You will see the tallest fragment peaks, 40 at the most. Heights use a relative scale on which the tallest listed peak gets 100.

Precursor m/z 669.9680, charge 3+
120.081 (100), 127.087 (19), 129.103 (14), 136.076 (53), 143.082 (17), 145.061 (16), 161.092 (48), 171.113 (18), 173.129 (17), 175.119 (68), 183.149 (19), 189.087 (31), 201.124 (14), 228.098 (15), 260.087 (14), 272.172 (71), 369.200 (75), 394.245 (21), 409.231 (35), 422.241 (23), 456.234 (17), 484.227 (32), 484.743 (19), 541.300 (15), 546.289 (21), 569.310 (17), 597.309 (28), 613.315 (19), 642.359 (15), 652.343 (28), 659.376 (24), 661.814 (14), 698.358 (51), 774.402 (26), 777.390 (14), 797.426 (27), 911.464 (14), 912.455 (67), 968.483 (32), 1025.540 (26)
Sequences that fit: {"TSGDGSDESFIDVTIDGHR": "99%"}
Mods: none | Molecular formula: C82H126N24O35 | Backbone bonds with an ion: 9 of 18 | Source protein: 3-methylcrotonyl CoA carboxylase (PTSG_07327, F2UJ36) | Protein positions: 498-516 | Residues whose order the peaks leave open: T1-S2, G3-F10, G17-H18
Fragment ions:
120.081 100 imm(F)
127.087 19 ?
129.103 14 ?
136.076 53 ?
143.082 17 ?
145.061 16 internal SG
161.092 48 a2
171.113 18 ?
173.129 17 internal VT-CO
175.119 68 y1
183.149 19 ?
189.087 31 b2
201.124 14 internal VT
228.098 15 b3-H2O
260.087 14 internal SGD
272.172 71 ?
369.200 75 y3
394.245 21 ?
409.231 35 ?
422.241 23 ?
456.234 17 ?
484.227 32 y4
484.743 19 ?
541.300 15 ?
546.289 21 ?
569.310 17 ?
597.309 28 y5
613.315 19 ?
642.359 15 ?
652.343 28 ?
659.376 24 ?
661.814 14 ?
698.358 51 y6
774.402 26 ?
777.390 14 ?
797.426 27 y7
911.464 14 ?
912.455 67 y8
968.483 32 ?
1025.540 26 y9

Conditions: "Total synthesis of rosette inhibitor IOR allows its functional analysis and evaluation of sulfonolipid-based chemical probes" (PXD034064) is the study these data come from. The peptides result from digestion with trypsin.